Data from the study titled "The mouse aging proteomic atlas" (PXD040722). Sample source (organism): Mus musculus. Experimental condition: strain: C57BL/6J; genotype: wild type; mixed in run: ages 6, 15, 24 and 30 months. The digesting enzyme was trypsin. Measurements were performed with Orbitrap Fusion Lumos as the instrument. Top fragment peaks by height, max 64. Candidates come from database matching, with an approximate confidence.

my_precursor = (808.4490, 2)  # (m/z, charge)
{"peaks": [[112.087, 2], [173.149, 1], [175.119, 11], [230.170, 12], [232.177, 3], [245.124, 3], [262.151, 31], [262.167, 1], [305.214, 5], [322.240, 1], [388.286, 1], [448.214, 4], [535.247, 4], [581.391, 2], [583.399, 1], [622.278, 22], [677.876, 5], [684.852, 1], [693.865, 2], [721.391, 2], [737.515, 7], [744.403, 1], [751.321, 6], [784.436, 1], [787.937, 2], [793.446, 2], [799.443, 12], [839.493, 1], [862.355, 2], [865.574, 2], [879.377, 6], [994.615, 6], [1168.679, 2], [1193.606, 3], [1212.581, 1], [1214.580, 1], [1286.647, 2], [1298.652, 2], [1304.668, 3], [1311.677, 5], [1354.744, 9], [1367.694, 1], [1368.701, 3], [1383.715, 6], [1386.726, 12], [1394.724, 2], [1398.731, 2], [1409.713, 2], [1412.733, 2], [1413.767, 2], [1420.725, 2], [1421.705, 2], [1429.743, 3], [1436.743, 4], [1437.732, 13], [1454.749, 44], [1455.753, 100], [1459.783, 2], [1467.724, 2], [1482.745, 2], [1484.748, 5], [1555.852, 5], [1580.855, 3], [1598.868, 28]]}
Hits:
#1 (tmtpro)-K(tmtpro)QESSGESR (prob. 99%)
Mods: a TMTpro tag on the N-terminus and a TMTpro tag on K1
Elemental formula: C54[13C]14H116N16[15N]4O24
Calculated monoisotopic mass: 1614.8822 Da
Bond coverage: 7 of 8
From protein: Eukaryotic translation initiation factor 3 subunit C (Eif3c, Q8R1B4)
Location: 200-208
Identified fragments:
* 175.119 = y1
* 262.151 = y2
* 448.214 = y4
* 535.247 = y5
* 622.278 = y6
* 751.321 = y7
* 879.377 = y8
* 737.515 = b1
* 865.574 = b2
* 994.615 = b3
* 1168.679 = b5
* 1354.744 = b7
* 677.876 = b7^2+
* 721.391 = b8^2+
* 245.124 = y2-NH3
* 862.355 = y8-NH3
* 799.443 = parent-H2O^2+
* 112.087 = imm. R-NH3
* 305.214 = tag ion